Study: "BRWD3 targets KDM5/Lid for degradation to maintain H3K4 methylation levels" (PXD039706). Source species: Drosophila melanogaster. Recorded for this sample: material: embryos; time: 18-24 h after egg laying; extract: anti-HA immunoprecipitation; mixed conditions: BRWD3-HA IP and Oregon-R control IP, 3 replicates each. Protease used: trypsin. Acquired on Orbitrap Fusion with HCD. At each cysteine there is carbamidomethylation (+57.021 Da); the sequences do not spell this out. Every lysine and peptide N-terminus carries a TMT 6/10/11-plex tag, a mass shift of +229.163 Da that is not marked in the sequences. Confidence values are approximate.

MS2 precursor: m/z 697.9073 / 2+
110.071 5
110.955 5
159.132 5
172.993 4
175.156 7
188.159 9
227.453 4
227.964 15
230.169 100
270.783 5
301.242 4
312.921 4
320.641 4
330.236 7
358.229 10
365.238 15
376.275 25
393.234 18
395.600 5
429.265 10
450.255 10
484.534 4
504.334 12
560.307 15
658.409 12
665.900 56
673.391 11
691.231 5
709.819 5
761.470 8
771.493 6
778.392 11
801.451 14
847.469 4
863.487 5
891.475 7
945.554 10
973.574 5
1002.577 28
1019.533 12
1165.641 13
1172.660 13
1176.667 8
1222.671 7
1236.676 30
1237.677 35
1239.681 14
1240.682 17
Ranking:
1. YGPSGSLQK (0.99)
Modifications: only the fixed ones | Elemental formula: C57[13C]8H105N13[15N]2O18 | Calculated mass: 1393.7971 Da | Error: +2.1 ppm | Intensity explained: 41% | Protein: Innexin inx1 (ogre, P27716) | Residues: 243-251 | Order not fixed by the main ion series: P3-S4, G5-S6
Fragment assignments:
tag ion	230.17
a1+	365.24
y1+	376.28
b1+	393.23
b2+	450.26
y2+	504.33
y5+	761.47
b6+	778.39
a7+	863.49
b7+	891.48
y7+	945.55
y8+	1002.58
b8+	1019.53